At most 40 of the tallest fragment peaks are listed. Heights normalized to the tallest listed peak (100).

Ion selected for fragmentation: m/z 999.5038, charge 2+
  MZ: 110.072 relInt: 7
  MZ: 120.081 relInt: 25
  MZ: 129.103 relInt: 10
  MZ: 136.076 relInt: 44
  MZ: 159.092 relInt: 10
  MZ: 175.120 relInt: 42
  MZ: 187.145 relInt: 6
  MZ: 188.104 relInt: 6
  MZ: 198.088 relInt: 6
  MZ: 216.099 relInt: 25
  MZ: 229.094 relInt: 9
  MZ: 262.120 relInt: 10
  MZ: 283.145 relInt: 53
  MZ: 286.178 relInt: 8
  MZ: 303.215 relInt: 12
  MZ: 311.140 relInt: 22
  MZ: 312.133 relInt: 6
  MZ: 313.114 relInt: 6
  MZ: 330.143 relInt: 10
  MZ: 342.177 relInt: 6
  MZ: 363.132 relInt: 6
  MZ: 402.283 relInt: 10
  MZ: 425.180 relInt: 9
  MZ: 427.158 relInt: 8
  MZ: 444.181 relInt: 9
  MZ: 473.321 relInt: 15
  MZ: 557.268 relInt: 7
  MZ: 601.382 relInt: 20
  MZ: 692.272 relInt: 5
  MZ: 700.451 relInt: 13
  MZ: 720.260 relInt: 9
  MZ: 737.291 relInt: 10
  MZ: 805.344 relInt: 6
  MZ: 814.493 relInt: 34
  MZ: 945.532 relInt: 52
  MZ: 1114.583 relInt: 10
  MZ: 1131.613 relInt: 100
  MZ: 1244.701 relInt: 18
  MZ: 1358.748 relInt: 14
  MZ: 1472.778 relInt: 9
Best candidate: YFNTNNIWMNVQAVKR
How sure: 0.99
PTMs: none
Molecular formula: C90H136N26O24S
Cleavages seen: 14 of 15
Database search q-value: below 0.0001
Observed mass: 1996.993 Da
Marked peaks:
  MZ: 110.072 relInt: 7 annotation: ?
  MZ: 120.081 relInt: 25 annotation: immonium F
  MZ: 129.103 relInt: 10 annotation: ?
  MZ: 136.076 relInt: 44 annotation: immonium Y
  MZ: 159.092 relInt: 10 annotation: immonium W
  MZ: 175.120 relInt: 42 annotation: y_1
  MZ: 187.145 relInt: 6 annotation: ?
  MZ: 188.104 relInt: 6 annotation: int. NT-CO
  MZ: 198.088 relInt: 6 annotation: int. NT-H2O
  MZ: 216.099 relInt: 25 annotation: int. NT
  MZ: 229.094 relInt: 9 annotation: int. NN
  MZ: 262.120 relInt: 10 annotation: int. FN
  MZ: 283.145 relInt: 53 annotation: a_2
  MZ: 286.178 relInt: 8 annotation: ?
  MZ: 303.215 relInt: 12 annotation: y_2
  MZ: 311.140 relInt: 22 annotation: b_2
  MZ: 312.133 relInt: 6 annotation: int. NTN-H2O
  MZ: 313.114 relInt: 6 annotation: ?
  MZ: 330.143 relInt: 10 annotation: int. NTN
  MZ: 342.177 relInt: 6 annotation: int. NNI
  MZ: 363.132 relInt: 6 annotation: ?
  MZ: 402.283 relInt: 10 annotation: y_3
  MZ: 425.180 relInt: 9 annotation: b_3
  MZ: 427.158 relInt: 8 annotation: ?
  MZ: 444.181 relInt: 9 annotation: ?
  MZ: 473.321 relInt: 15 annotation: y_4
  MZ: 557.268 relInt: 7 annotation: ?
  MZ: 601.382 relInt: 20 annotation: y_5
  MZ: 692.272 relInt: 5 annotation: ?
  MZ: 700.451 relInt: 13 annotation: y_6
  MZ: 720.260 relInt: 9 annotation: ?
  MZ: 737.291 relInt: 10 annotation: b_6-NH3
  MZ: 805.344 relInt: 6 annotation: ?
  MZ: 814.493 relInt: 34 annotation: y_7
  MZ: 945.532 relInt: 52 annotation: y_8
  MZ: 1114.583 relInt: 10 annotation: y_9-NH3
  MZ: 1131.613 relInt: 100 annotation: y_9
  MZ: 1244.701 relInt: 18 annotation: y_10
  MZ: 1358.748 relInt: 14 annotation: y_11
  MZ: 1472.778 relInt: 9 annotation: y_12

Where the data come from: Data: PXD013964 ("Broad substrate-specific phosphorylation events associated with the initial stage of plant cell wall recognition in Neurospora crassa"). The analysed material came from Neurospora crassa. Recorded for this sample: strain: FGSC 2489; genotype: wild type; medium: Vogel's salts, pre-grown on 2% sucrose; treatment: D-xylose; dose: 2 mM; time: 2 minute. The protease here was trypsin. Data were collected on Q Exactive.